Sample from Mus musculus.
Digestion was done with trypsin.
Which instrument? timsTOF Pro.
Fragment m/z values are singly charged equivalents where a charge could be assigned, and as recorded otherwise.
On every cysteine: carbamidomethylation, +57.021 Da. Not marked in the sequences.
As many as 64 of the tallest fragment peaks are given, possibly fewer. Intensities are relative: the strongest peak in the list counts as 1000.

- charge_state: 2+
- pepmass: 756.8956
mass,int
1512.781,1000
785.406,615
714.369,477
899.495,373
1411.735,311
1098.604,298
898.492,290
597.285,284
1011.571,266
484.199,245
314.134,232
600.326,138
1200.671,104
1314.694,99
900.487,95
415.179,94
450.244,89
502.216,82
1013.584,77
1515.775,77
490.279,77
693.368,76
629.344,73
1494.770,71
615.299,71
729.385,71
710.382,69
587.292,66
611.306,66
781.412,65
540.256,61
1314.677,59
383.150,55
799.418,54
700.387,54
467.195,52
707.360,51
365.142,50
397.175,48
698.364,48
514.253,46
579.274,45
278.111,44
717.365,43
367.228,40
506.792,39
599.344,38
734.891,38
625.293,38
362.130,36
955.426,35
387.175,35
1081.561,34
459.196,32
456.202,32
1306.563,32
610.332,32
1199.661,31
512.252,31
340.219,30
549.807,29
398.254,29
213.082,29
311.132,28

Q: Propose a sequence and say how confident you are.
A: TPDTSLLASHMLAR
Match confidence: 99%
Close rivals: nothing close

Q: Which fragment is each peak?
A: 1512.78 (parent) | 785.41 (y7) | 714.37 (y6) | 1411.74 (y13) | 1098.60 (y10) | 898.49 (y8) | 597.29 (b6-18) | 1011.57 (y9) | 484.20 (b5-18) | 314.13 (b3) | 600.33 (y11^2) | 415.18 (b4) | 502.22 (b5) | 490.28 (y4) | 615.30 (b6) | 781.41 (b8-18) | 1314.68 (y12) | 799.42 (b8) | 397.18 (b4-18) | 514.25 (internal-PDTSL) | 1199.66 (y11) | 512.25 (b10^2) | 549.81 (y10^2)

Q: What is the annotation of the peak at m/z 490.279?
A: The peak at m/z 490.279 belongs to y4, i.e. the last 4 residues (MLAR), charge 1+.